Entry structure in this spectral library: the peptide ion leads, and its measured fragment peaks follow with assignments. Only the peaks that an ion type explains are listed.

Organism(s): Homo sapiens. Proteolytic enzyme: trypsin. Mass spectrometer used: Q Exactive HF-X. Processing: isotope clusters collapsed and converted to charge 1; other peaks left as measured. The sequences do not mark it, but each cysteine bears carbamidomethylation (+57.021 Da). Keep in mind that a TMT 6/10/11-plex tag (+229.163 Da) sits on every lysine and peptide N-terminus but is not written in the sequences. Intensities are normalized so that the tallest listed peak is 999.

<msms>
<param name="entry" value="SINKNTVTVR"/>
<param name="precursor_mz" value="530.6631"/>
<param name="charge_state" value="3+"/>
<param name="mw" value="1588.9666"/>
<mz_array>112.09 158.09 175.12 230.17 257.16 274.19 289.21 317.20 358.21 375.24 402.29 430.29 544.33 575.35 689.40 873.59 901.59 1015.63 1088.69 1098.67 1116.68 1160.70 1187.76 1215.75 1288.80 1298.79 1316.80 1589.98</mz_array>
<intensity_array>46 82 450 588 33 42 30 92 30 30 29 53 44 27 34 29 91 130 99 66 278 55 80 130 30 89 125 999</intensity_array>
<annotation>"imm(R-NH3)" "y1-NH3" "y1" "cleaved tag" "y2-NH3" "y2" "a1" "b1" "y3-NH3" "y3" "a2" "b2" "b3" "y5" "y6" "a4" "b4" "b5" "a6" "b6-H2O" "b6" "y8" "a7" "b7" "a8" "b8-H2O" "b8" "prec"</annotation>
</msms>
Probability: 99%

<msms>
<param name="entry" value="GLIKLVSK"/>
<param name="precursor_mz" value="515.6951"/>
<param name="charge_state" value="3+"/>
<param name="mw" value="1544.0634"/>
<mz_array>230.17 287.19 372.28 376.28 400.28 463.31 513.36 562.38 675.46 870.62 983.70 1032.72 1082.77 1145.81</mz_array>
<intensity_array>554 53 53 999 119 112 61 78 68 90 94 55 61 41</intensity_array>
<annotation>"cleaved tag" "b1" "a2" "y1" "b2" "y2" "b3" "y3" "y4" "b4" "b5" "y5" "b6" "y6"</annotation>
</msms>
Probability: 99%